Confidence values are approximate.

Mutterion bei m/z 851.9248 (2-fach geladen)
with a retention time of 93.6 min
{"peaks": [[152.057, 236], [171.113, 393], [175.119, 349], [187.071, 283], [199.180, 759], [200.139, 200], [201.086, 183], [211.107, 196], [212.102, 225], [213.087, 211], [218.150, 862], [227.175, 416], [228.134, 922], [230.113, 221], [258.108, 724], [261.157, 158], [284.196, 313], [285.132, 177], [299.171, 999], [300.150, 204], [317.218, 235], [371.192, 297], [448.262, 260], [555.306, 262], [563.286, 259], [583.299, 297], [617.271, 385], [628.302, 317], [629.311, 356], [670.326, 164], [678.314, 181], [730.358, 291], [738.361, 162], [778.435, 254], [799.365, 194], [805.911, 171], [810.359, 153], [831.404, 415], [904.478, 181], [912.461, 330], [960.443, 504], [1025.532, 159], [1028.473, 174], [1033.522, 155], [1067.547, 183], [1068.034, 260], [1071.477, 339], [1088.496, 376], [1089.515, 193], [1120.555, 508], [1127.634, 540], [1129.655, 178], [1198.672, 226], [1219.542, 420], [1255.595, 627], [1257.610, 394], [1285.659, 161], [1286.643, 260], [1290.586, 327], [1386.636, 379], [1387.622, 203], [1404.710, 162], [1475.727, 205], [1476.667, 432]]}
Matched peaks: 218.150 is y2 +AK, 317.218 is y3 +V, 448.262 is y4 +M, 563.286 is y5 +D, 678.314 is y6 +D, 904.478 is y8 +LI, 1033.522 is y9 +E, 1120.555 is y10 +S, 1257.610 is y11 +H, 629.311 is y11 2+, 1475.727 is y13 +AF, 738.361 is y13 2+, 228.134 is b2 +VQ, 299.171 is b3 +A, 583.299 is b5 +FH, 670.326 is b6 +S, 799.365 is b7 +E, 912.461 is b8 +L, 1025.532 is b9 +I, 1255.595 is b11 +DD, 628.302 is b11 2+, 1386.636 is b12 +M, 211.107 is b2-NH3, 200.139 is a2, 555.306 is a5, 171.113 is int(VA), 199.180 is int(LI-CO), 227.175 is int(LI), 285.132 is int(FH)
Putative IDs:
1) VQAFHSELIDDMVAK (0.99)
PTMs: none
Elemental formula: C75H119N19O24S
Theoretical neutral mass: 1701.8396 Da
Precursor error: -2.7 ppm
Backbone bonds with an ion: 12 of 14
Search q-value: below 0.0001
Organism: Ruegeria pomeroyi
Order taken from the database: V1-Q2, A14-K15

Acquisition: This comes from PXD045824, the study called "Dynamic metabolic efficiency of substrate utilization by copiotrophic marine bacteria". The study's record names Alteromonas macleodii and Ruegeria pomeroyi DSS-3. The protein sample was treated with trypsin for digestion. Analysis was carried out on Orbitrap Fusion.